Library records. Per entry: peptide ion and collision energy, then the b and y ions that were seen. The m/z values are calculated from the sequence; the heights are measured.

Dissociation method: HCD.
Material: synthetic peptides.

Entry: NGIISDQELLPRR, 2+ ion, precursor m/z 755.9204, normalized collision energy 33
x:172.072, intensity:24, annotation:b2
x:175.119, intensity:29, annotation:y1
x:285.156, intensity:58, annotation:b3
x:398.240, intensity:7, annotation:b4
x:428.273, intensity:17, annotation:y3
x:456.275, intensity:100, annotation:y7^2
x:513.788, intensity:5, annotation:y8^2
x:541.357, intensity:3, annotation:y4
x:557.304, intensity:7, annotation:y9^2
x:600.299, intensity:7, annotation:b6
x:613.846, intensity:14, annotation:y10^2
x:654.441, intensity:11, annotation:y5
x:670.388, intensity:6, annotation:y11^2
x:698.899, intensity:7, annotation:y12^2
x:783.484, intensity:4, annotation:y6
x:857.400, intensity:5, annotation:b8
x:911.542, intensity:20, annotation:y7
x:970.484, intensity:5, annotation:b9
x:1026.569, intensity:5, annotation:y8
x:1083.568, intensity:2, annotation:b10
x:1113.601, intensity:15, annotation:y9
x:1226.685, intensity:11, annotation:y10
x:1336.722, intensity:10, annotation:b12

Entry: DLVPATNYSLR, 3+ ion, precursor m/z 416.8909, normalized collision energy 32
x:175.119, intensity:64, annotation:y1
x:229.118, intensity:86, annotation:b2
x:288.203, intensity:50, annotation:y2
x:375.235, intensity:100, annotation:y3
x:496.277, intensity:14, annotation:b5
x:538.298, intensity:71, annotation:y4
x:652.341, intensity:21, annotation:y5

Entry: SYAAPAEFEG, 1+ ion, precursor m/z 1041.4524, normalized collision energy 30
x:205.082, intensity:5, annotation:y2
x:251.103, intensity:27, annotation:b2
x:322.140, intensity:69, annotation:b3
x:352.150, intensity:8, annotation:y3
x:393.177, intensity:15, annotation:b4
x:481.193, intensity:6, annotation:y4
x:490.230, intensity:5, annotation:b5
x:552.230, intensity:2, annotation:y5
x:561.267, intensity:4, annotation:b6
x:649.283, intensity:100, annotation:y6
x:690.309, intensity:7, annotation:b7
x:720.320, intensity:16, annotation:y7
x:837.378, intensity:3, annotation:b8

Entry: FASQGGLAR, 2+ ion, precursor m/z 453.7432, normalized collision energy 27
x:175.119, intensity:7, annotation:y1
x:219.113, intensity:42, annotation:b2
x:246.156, intensity:4, annotation:y2
x:301.174, intensity:4, annotation:y6^2
x:306.145, intensity:8, annotation:b3
x:344.690, intensity:6, annotation:y7^2
x:359.240, intensity:2, annotation:y3
x:380.209, intensity:2, annotation:y8^2
x:416.262, intensity:12, annotation:y4
x:434.203, intensity:2, annotation:b4
x:473.283, intensity:85, annotation:y5
x:601.342, intensity:30, annotation:y6
x:688.374, intensity:100, annotation:y7
x:759.411, intensity:31, annotation:y8

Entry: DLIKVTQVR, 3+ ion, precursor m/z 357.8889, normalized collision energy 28
x:175.119, intensity:17, annotation:y1
x:229.118, intensity:14, annotation:b2
x:274.187, intensity:19, annotation:y2
x:342.202, intensity:2, annotation:b3
x:365.732, intensity:48, annotation:y6^2
x:402.246, intensity:22, annotation:y3
x:422.274, intensity:27, annotation:y7^2
x:470.297, intensity:1, annotation:b4
x:503.294, intensity:41, annotation:y4
x:602.362, intensity:100, annotation:y5
x:730.457, intensity:14, annotation:y6

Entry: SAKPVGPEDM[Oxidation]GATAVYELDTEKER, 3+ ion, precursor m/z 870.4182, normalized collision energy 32
x:159.076, intensity:4, annotation:b2
x:175.119, intensity:14, annotation:y1
x:287.171, intensity:10, annotation:b3
x:304.162, intensity:7, annotation:y2
x:331.677, intensity:3, annotation:y5^2
x:384.224, intensity:5, annotation:b4
x:389.190, intensity:3, annotation:y6^2
x:432.257, intensity:13, annotation:y3
x:441.222, intensity:2, annotation:b9^2
x:445.733, intensity:12, annotation:y7^2
x:483.293, intensity:16, annotation:b5
x:510.254, intensity:7, annotation:y8^2
x:540.314, intensity:11, annotation:b6
x:561.299, intensity:7, annotation:y4
x:578.769, intensity:3, annotation:b12^2
x:591.786, intensity:26, annotation:y9^2
x:629.293, intensity:8, annotation:b13^2
x:637.367, intensity:2, annotation:b7
x:641.320, intensity:10, annotation:y10^2
x:662.347, intensity:39, annotation:y5
x:664.811, intensity:11, annotation:b14^2
x:676.838, intensity:5, annotation:y11^2
x:714.345, intensity:3, annotation:b15^2
x:727.362, intensity:4, annotation:y12^2
x:762.881, intensity:2, annotation:y13^2
x:766.409, intensity:4, annotation:b8
x:777.374, intensity:48, annotation:y6
x:791.391, intensity:3, annotation:y14^2
x:860.398, intensity:2, annotation:b17^2
x:864.909, intensity:3, annotation:y15^2
x:881.436, intensity:7, annotation:b9
x:890.458, intensity:46, annotation:y7
x:922.423, intensity:2, annotation:y16^2
x:1019.500, intensity:52, annotation:y8
x:1028.472, intensity:4, annotation:b10
x:1035.470, intensity:12, annotation:y18^2
x:1063.981, intensity:25, annotation:y19^2
x:1085.493, intensity:3, annotation:b11
x:1113.515, intensity:7, annotation:y20^2
x:1153.547, intensity:9, annotation:b22^2
x:1156.530, intensity:5, annotation:b12
x:1162.042, intensity:41, annotation:y21^2
x:1182.564, intensity:100, annotation:y9
x:1257.578, intensity:2, annotation:b13
x:1261.608, intensity:2, annotation:y23^2
x:1281.632, intensity:29, annotation:y10
x:1328.615, intensity:8, annotation:b14
x:1352.669, intensity:17, annotation:y11
x:1427.683, intensity:6, annotation:b15
x:1453.717, intensity:17, annotation:y12
x:1524.754, intensity:3, annotation:y13
x:1581.776, intensity:7, annotation:y14
x:1728.811, intensity:2, annotation:y15

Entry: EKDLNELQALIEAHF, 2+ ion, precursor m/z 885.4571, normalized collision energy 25
x:166.086, intensity:8, annotation:y1
x:258.145, intensity:10, annotation:b2
x:303.145, intensity:85, annotation:y2
x:373.172, intensity:27, annotation:b3
x:374.182, intensity:47, annotation:y3
x:486.256, intensity:21, annotation:b4
x:503.225, intensity:59, annotation:y4
x:600.299, intensity:11, annotation:b5
x:616.309, intensity:56, annotation:y5
x:634.348, intensity:11, annotation:b11^2
x:729.393, intensity:45, annotation:y6
x:800.430, intensity:64, annotation:y7
x:802.918, intensity:100, annotation:b14^2
x:820.936, intensity:30, annotation:y14^2
x:842.425, intensity:25, annotation:b7
x:928.489, intensity:62, annotation:y8
x:970.484, intensity:18, annotation:b8
x:1041.573, intensity:60, annotation:y9
x:1154.605, intensity:25, annotation:b10
x:1170.615, intensity:42, annotation:y10
x:1267.689, intensity:36, annotation:b11
x:1284.658, intensity:51, annotation:y11
x:1396.732, intensity:18, annotation:b12
x:1397.742, intensity:17, annotation:y12
x:1467.769, intensity:25, annotation:b13
x:1512.769, intensity:33, annotation:y13

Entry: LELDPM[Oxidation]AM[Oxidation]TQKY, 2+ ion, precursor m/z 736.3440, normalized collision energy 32
x:182.081, intensity:4, annotation:y1
x:243.134, intensity:100, annotation:b2
x:310.176, intensity:14, annotation:y2
x:356.218, intensity:5, annotation:b3
x:438.235, intensity:2, annotation:y3
x:471.245, intensity:11, annotation:b4
x:501.225, intensity:47, annotation:y8^2
x:539.282, intensity:6, annotation:y4
x:558.739, intensity:2, annotation:y9^2
x:686.318, intensity:7, annotation:y5
x:715.333, intensity:2, annotation:b6
x:757.355, intensity:12, annotation:y6
x:904.390, intensity:6, annotation:y7
x:933.406, intensity:2, annotation:b8
x:1001.443, intensity:59, annotation:y8
x:1116.470, intensity:12, annotation:y9
x:1229.554, intensity:6, annotation:y10

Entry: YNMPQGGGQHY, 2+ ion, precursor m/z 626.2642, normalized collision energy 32
x:182.081, intensity:9, annotation:y1
x:278.114, intensity:100, annotation:b2
x:319.140, intensity:18, annotation:y2
x:409.154, intensity:3, annotation:b3
x:422.191, intensity:31, annotation:y8^2
x:487.711, intensity:5, annotation:y9^2
x:504.220, intensity:3, annotation:y4
x:561.242, intensity:5, annotation:y5
x:618.263, intensity:30, annotation:y6
x:746.322, intensity:9, annotation:y7
x:843.374, intensity:89, annotation:y8
x:974.415, intensity:13, annotation:y9
x:1088.458, intensity:3, annotation:y10

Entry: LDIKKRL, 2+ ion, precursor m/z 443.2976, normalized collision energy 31
x:132.102, intensity:2, annotation:y1
x:229.118, intensity:27, annotation:b2
x:272.700, intensity:28, annotation:y4^2
x:288.203, intensity:9, annotation:y2
x:329.242, intensity:76, annotation:y5^2
x:377.750, intensity:10, annotation:b6^2
x:386.756, intensity:100, annotation:y6^2
x:416.298, intensity:58, annotation:y3
x:544.393, intensity:93, annotation:y4
x:657.477, intensity:47, annotation:y5
x:772.504, intensity:51, annotation:y6

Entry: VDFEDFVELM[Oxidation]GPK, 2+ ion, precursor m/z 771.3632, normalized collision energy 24
x:147.113, intensity:11, annotation:y1
x:215.103, intensity:26, annotation:b2
x:301.187, intensity:18, annotation:y3
x:362.171, intensity:19, annotation:b3
x:448.222, intensity:13, annotation:y4
x:491.214, intensity:20, annotation:b4
x:561.307, intensity:26, annotation:y5
x:606.241, intensity:19, annotation:b5
x:664.316, intensity:36, annotation:y11^2
x:690.349, intensity:73, annotation:y6
x:753.309, intensity:24, annotation:b6
x:789.417, intensity:64, annotation:y7
x:852.377, intensity:16, annotation:b7
x:936.486, intensity:56, annotation:y8
x:981.420, intensity:11, annotation:b8
x:1051.513, intensity:100, annotation:y9
x:1180.555, intensity:43, annotation:y10
x:1327.624, intensity:24, annotation:y11
x:1442.651, intensity:16, annotation:y12